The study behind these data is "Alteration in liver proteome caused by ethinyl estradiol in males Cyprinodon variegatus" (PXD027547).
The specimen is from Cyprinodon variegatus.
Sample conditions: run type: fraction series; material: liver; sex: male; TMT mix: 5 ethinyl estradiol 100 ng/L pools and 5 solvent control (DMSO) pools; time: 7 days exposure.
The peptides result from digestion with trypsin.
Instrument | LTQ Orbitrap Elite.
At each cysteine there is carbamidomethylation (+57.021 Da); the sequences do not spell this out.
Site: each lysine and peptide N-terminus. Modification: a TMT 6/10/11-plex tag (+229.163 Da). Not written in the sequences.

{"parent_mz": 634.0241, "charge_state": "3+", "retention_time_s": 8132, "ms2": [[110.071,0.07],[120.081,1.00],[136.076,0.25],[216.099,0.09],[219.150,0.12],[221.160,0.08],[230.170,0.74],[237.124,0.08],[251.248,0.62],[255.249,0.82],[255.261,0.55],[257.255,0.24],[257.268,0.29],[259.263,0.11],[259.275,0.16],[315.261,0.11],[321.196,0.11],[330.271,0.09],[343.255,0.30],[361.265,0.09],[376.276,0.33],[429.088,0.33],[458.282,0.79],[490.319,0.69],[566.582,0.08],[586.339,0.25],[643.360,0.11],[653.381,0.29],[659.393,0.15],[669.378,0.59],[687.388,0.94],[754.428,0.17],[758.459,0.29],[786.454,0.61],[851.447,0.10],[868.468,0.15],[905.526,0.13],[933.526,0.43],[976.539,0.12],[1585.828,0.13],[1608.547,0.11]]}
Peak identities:
| m/z | ion |
|---|---|
| 376.28 | y1 +K |
| 490.32 | y2 +N |
| 653.38 | y3 +Y |
| 754.43 | y4 +T |
| 868.47 | y5 +N |
| 343.26 | b1 +L |
| 458.28 | b2 +N(+0.98) |
| 586.34 | b4 +AG |
| 687.39 | b5 +T |
| 786.45 | b6 +V |
| 933.53 | b7 +F |
| 851.45 | y5-NH3 |
| 669.38 | b5-H2O |
| 315.26 | a1 |
| 659.39 | a5 |
| 758.46 | a6 |
| 905.53 | a7 |
| 216.10 | internal NT |
| 120.08 | immonium F |
| 136.08 | immonium Y |
| 230.17 | whole tag |
Hits: {"LN(+0.98)AGTVFVNTYNK": "almost certain, 99%"}
Chemical formula: C81[13C]8H140N18[15N]2O25; Monoisotopic mass: 1899.0508 Da; Matched intensity: 66%; Backbone bonds with an ion: 11 of 12; Measured neutral mass: 1899.050 Da